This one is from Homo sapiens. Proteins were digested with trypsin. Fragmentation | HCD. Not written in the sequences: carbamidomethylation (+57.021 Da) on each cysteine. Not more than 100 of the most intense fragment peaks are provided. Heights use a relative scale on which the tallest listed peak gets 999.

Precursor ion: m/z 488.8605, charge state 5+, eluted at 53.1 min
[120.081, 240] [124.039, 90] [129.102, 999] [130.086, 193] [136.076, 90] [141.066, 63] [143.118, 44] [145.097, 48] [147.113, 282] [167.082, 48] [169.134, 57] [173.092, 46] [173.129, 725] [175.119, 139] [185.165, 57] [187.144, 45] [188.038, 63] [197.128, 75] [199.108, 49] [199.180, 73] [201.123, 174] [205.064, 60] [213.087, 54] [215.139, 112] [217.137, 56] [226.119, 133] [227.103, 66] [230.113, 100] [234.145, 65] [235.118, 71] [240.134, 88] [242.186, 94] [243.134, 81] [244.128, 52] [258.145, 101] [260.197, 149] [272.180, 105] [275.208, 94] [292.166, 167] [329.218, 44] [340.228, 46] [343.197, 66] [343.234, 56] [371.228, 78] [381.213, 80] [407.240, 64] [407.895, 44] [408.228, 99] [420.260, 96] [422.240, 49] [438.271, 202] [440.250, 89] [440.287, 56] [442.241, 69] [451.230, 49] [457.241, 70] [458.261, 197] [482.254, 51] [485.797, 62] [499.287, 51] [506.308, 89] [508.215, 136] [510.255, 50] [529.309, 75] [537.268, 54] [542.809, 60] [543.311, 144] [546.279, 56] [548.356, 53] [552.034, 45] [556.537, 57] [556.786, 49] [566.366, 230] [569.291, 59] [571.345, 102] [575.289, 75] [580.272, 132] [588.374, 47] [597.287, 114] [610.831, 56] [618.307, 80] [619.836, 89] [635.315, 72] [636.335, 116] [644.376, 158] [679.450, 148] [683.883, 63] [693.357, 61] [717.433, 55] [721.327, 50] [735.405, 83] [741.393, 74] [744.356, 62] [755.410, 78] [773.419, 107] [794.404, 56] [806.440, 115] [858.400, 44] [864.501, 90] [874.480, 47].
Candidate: SLKELQEMDKDDESLIKYKK
ID confidence: 99%
Formula: C106H178N26O37S; Mass error: +3.9 ppm; Cleavages seen: 13 of 19; Taxon: Homo sapiens; Precursor neutral mass: 2439.266 Da; Order not fixed by the main ion series: S1-L2, Q6-M8, D11-E13, S14-L15
Peak labels: 129.102 is y1-H2O | 130.086 is y1-NH3 | 136.076 is immonium Y | 147.113 is y1 | 173.129 is a2 | 201.123 is b2 | 275.208 is y2 | 329.218 is b3 | 340.228 is y5²⁺ | 371.228 is int. LKE | 420.260 is y3-H2O | 438.271 is y3 | 440.250 is b4-H2O | 440.287 is y7²⁺ | 458.261 is b4 | 499.287 is int. KELQ | 548.356 is y4-H2O | 566.366 is y4 | 571.345 is b5 | 610.831 is y10-H2O²⁺ | 619.836 is y10²⁺ | 679.450 is y5 | 683.883 is y11²⁺ | 741.393 is y12²⁺